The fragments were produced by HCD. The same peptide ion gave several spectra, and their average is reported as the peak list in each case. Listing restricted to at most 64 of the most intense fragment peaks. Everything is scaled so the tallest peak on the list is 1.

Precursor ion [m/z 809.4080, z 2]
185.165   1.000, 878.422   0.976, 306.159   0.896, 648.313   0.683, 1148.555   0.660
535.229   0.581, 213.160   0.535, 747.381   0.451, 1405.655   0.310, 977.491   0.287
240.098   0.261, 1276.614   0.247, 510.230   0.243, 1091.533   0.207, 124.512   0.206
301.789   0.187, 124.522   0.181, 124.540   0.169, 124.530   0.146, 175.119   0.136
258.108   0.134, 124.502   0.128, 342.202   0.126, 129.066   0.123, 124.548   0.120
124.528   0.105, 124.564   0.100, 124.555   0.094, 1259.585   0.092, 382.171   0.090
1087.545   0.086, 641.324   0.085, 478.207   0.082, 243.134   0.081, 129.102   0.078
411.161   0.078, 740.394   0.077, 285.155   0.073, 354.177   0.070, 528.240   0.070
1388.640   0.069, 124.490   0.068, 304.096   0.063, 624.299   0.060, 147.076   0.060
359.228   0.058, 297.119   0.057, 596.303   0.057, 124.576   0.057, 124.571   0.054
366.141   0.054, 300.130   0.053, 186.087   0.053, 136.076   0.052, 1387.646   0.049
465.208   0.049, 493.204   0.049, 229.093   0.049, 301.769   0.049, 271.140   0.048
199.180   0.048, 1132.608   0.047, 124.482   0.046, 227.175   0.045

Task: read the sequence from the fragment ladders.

The precursor has m/z 809.4080 and charge 2+, which gives a neutral mass of 1616.801 Da.

Take water plus a proton (19.018) as the start and read the y series from the C-terminus:
y1 175.119: +156.101 = R
y2 306.159: +131.040 = M
y4 478.207: +172.048 = a gap consistent with D + G
y5 535.229: +57.022 = G
y6 648.313: +113.084 = L/I
y7 747.381: +99.068 = V
y8 878.422: +131.041 = M
y9 977.491: +99.069 = V
y10 1091.533: +114.042 = N
y11 1148.555: +57.022 = G
y12 1276.614: +128.059 = Q
y13 1405.655: +129.041 = E
Going from the last y ion to the whole peptide (MH+): 212.15 = a gap consistent with L/I + V

Series: b; read from: N-terminus; start: a proton (1.007):
b2 213.160: +212.153 = a gap consistent with L/I + V
b3 342.202: +129.042 = E
b ion 641.324: +299.122 = an unresolved gap
b ion 740.394: +99.070 = V

Together the steps give {212.153}EQGNVMVLG{172.048}MR, with each open stretch written as its mass. Each L may be isoleucine.

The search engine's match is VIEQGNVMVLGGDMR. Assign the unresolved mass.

VI weighs 212.152, for the gap of 212.153.
GD weighs 172.048, for the gap of 172.048.
Calculated mass 1616.801 Da; observed 1616.801 Da.

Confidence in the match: very high
Peak identities: 185.165 = a2, 878.422 = y8, 306.159 = y2, 648.313 = y6, 1148.555 = y11, 535.229 = y5, 213.160 = b2, 747.381 = y7, 1405.655 = y13, 977.491 = y9, 240.098 = internal EQ-H2O, 1276.614 = y12, 1091.533 = y10, 175.119 = y1, 258.108 = internal EQ, 342.202 = b3, 1259.585 = y12-NH3, 641.324 = b6, 478.207 = y4, 243.134 = internal IE, 740.394 = b7, 1388.640 = y13-NH3, 304.096 = internal GDM, 624.299 = b6-NH3, 300.130 = internal QGN, 186.087 = internal QG, 1387.646 = y13-H2O, 271.140 = internal GNV